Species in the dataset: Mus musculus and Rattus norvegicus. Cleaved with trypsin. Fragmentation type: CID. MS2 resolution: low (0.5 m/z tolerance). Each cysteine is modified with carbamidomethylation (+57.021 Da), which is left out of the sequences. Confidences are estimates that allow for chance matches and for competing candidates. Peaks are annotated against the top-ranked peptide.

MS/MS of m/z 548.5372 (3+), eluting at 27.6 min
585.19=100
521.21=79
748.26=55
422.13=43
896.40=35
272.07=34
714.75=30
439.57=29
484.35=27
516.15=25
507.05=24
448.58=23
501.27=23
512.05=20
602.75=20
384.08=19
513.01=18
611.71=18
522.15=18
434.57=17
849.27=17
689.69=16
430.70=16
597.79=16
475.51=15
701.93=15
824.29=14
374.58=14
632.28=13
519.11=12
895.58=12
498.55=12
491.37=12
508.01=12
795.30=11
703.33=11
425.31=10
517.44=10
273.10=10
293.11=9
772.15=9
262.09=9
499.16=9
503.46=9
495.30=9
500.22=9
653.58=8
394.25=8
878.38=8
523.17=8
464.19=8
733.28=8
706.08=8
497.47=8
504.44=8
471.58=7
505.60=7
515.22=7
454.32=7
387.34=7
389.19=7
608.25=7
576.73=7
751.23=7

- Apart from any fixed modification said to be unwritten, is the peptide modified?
  Modifications to report: none.

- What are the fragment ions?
  262.09 = y2, 293.11 = y4^2, 374.58 = y5^2, 389.19 = b6-H2O^2, 422.13 = y3, 425.31 = y6^2, 448.58 = b7^2, 521.21 = b8-H2O^2, 585.19 = y4, 611.71 = b9^2, 748.26 = y5, 795.30 = b6, 849.27 = y6, 896.40 = b7

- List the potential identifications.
  SCHSCYTYYCSR
Probability: 99%